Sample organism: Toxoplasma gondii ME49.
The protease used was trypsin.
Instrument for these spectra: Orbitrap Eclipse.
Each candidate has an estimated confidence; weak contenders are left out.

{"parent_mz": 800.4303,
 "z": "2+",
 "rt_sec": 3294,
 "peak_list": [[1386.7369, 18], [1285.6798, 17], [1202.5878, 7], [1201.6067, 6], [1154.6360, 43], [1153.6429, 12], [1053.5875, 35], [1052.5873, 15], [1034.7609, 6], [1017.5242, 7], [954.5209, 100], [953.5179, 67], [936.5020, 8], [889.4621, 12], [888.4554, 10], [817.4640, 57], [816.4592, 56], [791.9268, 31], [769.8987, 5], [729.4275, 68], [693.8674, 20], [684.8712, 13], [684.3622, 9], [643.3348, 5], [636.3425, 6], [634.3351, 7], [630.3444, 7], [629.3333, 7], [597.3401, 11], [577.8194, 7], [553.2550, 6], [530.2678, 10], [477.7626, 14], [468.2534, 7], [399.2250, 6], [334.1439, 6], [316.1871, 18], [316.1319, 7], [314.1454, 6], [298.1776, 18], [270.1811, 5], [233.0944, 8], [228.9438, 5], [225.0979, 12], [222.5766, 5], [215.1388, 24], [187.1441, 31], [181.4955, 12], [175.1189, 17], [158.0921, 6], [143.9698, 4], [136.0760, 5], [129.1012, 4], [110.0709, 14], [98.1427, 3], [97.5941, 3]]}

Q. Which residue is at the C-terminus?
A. Arginine [R].

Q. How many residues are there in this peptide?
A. 15 amino acid residues.

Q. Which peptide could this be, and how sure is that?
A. TLTMTVHSPGSVTLR
Conf.: 99%

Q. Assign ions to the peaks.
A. 110.0709 immonium H, 158.0921 y1-NH3, 175.1189 y1, 187.1441 a2, 215.1388 b2, 225.0979 int HS, 233.0944 int TM, 298.1776 b3-H2O, 316.1319 int TMT-H2O, 316.1871 b3, 334.1439 int TMT, 468.2534 y9-H2O²⁺, 530.2678 b5-H2O, 629.3333 b6-H2O, 684.3622 y13-H2O²⁺, 729.4275 y7, 816.4592 y8, 817.4640 y8 13C, 953.5179 y9, 1052.5873 y10, 1153.6429 y11
Probably co-isolated: VVAENAQGFSPPEVR [z=2] - 270.1811 b3, 399.2250 b4, 597.3401 y5, 888.4554 y8